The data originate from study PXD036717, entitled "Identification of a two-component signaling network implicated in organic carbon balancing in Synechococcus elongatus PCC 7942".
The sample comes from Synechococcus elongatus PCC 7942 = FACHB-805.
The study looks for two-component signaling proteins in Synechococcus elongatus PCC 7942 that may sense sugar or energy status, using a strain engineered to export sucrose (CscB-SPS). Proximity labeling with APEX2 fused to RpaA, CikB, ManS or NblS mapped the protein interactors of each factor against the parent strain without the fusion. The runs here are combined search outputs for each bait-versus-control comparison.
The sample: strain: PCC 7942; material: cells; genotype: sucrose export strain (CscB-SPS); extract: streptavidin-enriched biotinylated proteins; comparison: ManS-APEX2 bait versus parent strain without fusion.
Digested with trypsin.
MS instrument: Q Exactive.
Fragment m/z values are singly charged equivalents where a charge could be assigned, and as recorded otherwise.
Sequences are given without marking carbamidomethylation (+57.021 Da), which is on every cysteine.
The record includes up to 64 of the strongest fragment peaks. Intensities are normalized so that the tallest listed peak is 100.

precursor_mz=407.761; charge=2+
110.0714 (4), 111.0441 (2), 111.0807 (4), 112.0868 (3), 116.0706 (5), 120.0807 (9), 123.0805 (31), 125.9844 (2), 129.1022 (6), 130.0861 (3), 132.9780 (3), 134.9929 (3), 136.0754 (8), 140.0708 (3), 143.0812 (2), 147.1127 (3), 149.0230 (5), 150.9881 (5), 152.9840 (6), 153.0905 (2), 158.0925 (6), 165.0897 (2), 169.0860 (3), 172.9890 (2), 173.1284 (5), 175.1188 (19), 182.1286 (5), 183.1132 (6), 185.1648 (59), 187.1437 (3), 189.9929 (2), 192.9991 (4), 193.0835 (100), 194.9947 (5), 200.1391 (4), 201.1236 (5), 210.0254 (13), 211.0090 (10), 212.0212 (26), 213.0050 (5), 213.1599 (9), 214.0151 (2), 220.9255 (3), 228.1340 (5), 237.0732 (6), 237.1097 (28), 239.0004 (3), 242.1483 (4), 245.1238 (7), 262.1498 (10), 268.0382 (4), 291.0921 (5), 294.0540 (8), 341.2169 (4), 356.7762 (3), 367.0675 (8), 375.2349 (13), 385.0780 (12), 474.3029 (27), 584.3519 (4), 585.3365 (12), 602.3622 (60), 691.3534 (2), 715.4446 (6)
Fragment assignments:
* 112.0868 = imm(R-NH3)
* 158.0925 = y1-NH3
* 175.1188 = y1
* 185.1648 = a2
* 213.1599 = b2
* 245.1238 = y2-NH3
* 262.1498 = y2
* 341.2169 = b3
* 375.2349 = y3
* 474.3029 = y4
* 584.3519 = y5-H2O
* 585.3365 = y5-NH3
* 602.3622 = y5
* 715.4446 = y6
Interpretation: VIQVLSR
Conf.: 99%
Modifications: none; Chemical formula: C36H67N11O10; Theoretical neutral mass: 813.5072 Da; Intensity explained: 37%; Backbone bonds with an ion: 6 of 6; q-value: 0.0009; Stretches of unproven order: none